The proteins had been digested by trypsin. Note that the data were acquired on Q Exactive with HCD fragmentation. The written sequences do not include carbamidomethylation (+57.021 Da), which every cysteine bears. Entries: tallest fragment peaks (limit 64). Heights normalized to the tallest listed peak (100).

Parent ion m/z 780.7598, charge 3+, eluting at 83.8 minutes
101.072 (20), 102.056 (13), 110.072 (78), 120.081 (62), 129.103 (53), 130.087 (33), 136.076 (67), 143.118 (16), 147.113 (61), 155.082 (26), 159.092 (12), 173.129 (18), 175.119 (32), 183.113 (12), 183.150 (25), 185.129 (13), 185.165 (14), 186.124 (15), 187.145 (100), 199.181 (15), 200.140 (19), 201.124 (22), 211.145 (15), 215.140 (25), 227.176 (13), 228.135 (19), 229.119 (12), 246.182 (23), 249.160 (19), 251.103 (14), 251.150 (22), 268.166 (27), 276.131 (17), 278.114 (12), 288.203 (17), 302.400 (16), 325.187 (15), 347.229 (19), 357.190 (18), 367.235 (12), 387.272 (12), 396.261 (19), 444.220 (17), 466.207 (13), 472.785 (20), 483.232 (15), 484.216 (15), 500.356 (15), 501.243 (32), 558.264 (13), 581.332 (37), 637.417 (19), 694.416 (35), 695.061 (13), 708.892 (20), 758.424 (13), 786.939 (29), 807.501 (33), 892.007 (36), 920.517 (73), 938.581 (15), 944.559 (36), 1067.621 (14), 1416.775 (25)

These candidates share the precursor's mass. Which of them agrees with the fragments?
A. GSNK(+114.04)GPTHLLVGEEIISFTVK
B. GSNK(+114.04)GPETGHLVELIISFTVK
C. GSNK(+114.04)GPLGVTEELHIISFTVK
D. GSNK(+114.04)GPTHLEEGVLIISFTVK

C. Matched b and y ions per candidate: 10 for A, 10 for B, 16 for C and 10 for D.

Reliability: firm
Peak identities: imm(H) = 110.072, y17²⁺ = 920.517, imm(F) = 120.081, y1 = 147.113, y1-H2O = 129.103, y5 = 581.332, y16²⁺ = 892.007, y8 = 944.559, y6 = 694.416, y1-NH3 = 130.087, y7 = 807.501, b4 = 501.243, y14²⁺ = 786.939, internal-GPL = 268.166, internal-GP = 155.082, y12 = 1416.775, internal-PL-CO = 183.150, y2 = 246.182, internal-LH = 251.150, internal-VT = 201.124, y12²⁺ = 708.892, y8²⁺ = 472.785, y3 = 347.229, internal-VT-CO = 173.129, internal-NK(+114.04) = 357.190, internal-SNK(+114.04) = 444.220, b4-NH3 = 484.216, internal-GPLG = 325.187, internal-II-CO = 199.181, b4-H2O = 483.232, internal-PL = 211.145, internal-II = 227.176, b5 = 558.264, y13²⁺ = 758.424, imm(E) = 102.056, internal-VT-H2O = 183.113, internal-PLGV = 367.235